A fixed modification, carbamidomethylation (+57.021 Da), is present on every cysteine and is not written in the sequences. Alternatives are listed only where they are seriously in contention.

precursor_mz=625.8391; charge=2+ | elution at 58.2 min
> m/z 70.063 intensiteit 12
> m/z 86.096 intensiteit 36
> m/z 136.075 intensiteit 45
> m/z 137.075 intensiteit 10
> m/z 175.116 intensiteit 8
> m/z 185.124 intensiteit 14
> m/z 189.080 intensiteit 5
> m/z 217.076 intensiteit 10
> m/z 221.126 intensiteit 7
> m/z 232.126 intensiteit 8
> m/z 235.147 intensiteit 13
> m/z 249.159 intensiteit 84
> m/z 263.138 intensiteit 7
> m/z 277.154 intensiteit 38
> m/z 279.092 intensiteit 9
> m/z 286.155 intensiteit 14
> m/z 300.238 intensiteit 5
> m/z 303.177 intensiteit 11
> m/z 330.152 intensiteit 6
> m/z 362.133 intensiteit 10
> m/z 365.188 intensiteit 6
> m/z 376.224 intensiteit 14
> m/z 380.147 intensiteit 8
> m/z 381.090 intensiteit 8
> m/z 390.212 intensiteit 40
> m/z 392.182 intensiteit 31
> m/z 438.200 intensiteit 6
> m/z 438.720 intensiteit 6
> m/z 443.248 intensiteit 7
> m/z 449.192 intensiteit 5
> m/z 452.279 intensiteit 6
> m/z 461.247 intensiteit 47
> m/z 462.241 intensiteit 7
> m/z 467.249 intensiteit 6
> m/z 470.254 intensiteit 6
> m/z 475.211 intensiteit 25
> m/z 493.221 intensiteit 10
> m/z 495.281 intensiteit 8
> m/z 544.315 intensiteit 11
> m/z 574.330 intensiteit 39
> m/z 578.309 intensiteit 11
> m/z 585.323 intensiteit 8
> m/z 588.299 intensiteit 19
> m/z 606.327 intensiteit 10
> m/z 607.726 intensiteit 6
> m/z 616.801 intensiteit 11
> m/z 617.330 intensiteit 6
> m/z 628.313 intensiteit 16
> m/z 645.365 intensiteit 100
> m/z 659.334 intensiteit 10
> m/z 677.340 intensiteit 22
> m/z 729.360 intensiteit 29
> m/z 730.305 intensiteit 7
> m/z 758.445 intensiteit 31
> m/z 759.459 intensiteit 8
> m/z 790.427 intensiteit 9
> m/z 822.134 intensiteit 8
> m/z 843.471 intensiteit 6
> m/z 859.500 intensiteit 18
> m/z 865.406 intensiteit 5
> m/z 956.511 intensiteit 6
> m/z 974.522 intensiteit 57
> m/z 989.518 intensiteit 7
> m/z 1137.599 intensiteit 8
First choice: LYDTIALASAGR, 99%
Calculated mass: 1249.6667 Da | Explained intensity: 69% | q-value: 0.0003 | Species: Haloferax mediterranei
Annotated peaks:
645.365  y7
249.159  a2
974.522  y10
461.247  y5
136.075  imm Y
390.212  y4
574.330  y6
277.154  b2
86.096  imm L/I
392.182  b3
758.445  y8
475.211  b4-18
677.340  b6
588.299  b5-18
859.500  y9
286.155  y3-17
303.177  y3
362.133  internal YDT-18
493.221  b4
659.334  b6-18
790.427  b7
175.116  y1
380.147  internal YDT
1137.599  y11
617.330  precursor-17^2+
843.471  b8-18
956.511  y10-18

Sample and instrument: The material is from Haloferax mediterranei ATCC 33500. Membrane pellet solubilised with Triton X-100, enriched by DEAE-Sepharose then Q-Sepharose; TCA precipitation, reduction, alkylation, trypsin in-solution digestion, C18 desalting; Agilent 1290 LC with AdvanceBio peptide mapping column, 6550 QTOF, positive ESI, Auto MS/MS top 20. Experimental condition: strain: R-4 (ATCC 33500); material: membrane fraction (detergent micelles); genotype: wild type; treatment: anaerobic with 50 mM nitrate (denitrifying); time: 6 days anaerobic incubation; medium: 20% salt water with 0.5% yeast extract; extract: Triton X-100 solubilised membrane proteins; method: reversed-phase peptide LC, positive ESI QTOF, Auto MS/MS. Proteolysis was carried out with trypsin. The fragments were produced by CID.